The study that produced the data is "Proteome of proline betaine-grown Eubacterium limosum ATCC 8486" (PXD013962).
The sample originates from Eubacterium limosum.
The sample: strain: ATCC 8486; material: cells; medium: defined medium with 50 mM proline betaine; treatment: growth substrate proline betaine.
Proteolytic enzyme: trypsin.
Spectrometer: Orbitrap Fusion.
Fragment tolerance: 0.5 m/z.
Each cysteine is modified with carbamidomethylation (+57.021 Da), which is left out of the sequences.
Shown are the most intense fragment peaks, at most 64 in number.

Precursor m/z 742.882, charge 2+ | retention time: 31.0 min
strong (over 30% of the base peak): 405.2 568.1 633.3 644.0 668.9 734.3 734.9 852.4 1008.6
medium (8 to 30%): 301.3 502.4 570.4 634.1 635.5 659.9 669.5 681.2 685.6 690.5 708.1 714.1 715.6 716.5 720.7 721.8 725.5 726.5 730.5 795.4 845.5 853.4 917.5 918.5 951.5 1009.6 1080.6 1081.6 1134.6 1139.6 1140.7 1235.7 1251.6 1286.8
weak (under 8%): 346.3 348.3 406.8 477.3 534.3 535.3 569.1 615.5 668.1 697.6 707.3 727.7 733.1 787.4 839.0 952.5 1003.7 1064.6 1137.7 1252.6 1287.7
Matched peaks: 348.3 [y3 +NSK], 405.2 [y4 +G], 568.1 [y5 +Y], 681.2 [y6 +L], 795.4 [y7 +N], 852.4 [y8 +G], 951.5 [y9 +V], 1008.6 [y10 +G], 1139.6 [y11 +M], 570.4 [y11++], 644.0 [y12++ +F], 346.3 [b3 +VVF], 477.3 [b4 +M], 534.3 [b5 +G], 633.3 [b6 +V], 690.5 [b7 +G], 917.5 [b9 +NL], 1080.6 [b10 +Y], 1137.7 [b11 +G], 1251.6 [b12 +N], 615.5 [b6-H2O], 787.4 [b8-NH3], 734.3 [p-H2O++], 569.1 [y5 13C], 853.4 [y8 13C], 918.5 [b9 13C], 952.5 [y9 13C], 1009.6 [y10 13C], 1081.6 [b10 13C], 1140.7 [y11 13C], 1252.6 [b12 13C]
Potential peptides:
1. VVFMGVGNLYGNSK (0.50)
2. VVFMGVGNIYGNSK (0.50)
The sequence fits with Ile and with Leu.
Observed mass: 1483.749 Da